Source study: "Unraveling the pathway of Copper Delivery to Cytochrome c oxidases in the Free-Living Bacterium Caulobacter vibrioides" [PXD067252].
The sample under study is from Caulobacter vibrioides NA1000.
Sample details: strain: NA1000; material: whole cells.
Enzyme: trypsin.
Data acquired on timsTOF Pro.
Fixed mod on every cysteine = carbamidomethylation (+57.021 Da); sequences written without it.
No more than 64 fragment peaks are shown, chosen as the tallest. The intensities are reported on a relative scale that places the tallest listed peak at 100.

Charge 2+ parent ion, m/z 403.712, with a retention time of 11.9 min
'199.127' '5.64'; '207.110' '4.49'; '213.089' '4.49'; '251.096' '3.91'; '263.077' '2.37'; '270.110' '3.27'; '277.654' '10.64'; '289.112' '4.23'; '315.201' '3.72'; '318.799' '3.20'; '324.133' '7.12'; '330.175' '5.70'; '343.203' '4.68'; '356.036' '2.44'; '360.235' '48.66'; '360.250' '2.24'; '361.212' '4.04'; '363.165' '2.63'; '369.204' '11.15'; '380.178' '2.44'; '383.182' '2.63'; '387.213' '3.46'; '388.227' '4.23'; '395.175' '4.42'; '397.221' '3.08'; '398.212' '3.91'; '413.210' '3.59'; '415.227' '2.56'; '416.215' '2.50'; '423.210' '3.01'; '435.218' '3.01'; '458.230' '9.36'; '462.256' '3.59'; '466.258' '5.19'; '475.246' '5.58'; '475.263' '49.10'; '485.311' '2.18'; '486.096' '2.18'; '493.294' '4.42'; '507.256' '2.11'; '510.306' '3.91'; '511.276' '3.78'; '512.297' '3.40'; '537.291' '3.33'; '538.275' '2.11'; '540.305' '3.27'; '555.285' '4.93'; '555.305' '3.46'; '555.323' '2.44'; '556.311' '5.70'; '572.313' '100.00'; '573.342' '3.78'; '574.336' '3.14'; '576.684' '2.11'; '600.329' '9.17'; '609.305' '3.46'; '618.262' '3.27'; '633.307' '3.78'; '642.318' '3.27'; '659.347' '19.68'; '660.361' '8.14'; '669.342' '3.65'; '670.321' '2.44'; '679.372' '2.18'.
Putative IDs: {"FSPDGKR": "very likely, 95%"}
Modifications: none
Share of listed intensity explained: 58%
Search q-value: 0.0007
Protein's organism: Caulobacter vibrioides
Marked peaks:
m/z 207.11: a2
m/z 213.09: internal PD
m/z 270.11: internal PDG
m/z 277.65: y5-H2O 2+
m/z 330.18: y6 2+
m/z 343.20: y3-NH3
m/z 360.24: y3
m/z 458.23: y4-NH3
m/z 475.26: y4
m/z 555.29: y5-NH3
m/z 572.31: y5
m/z 642.32: y6-NH3
m/z 659.35: y6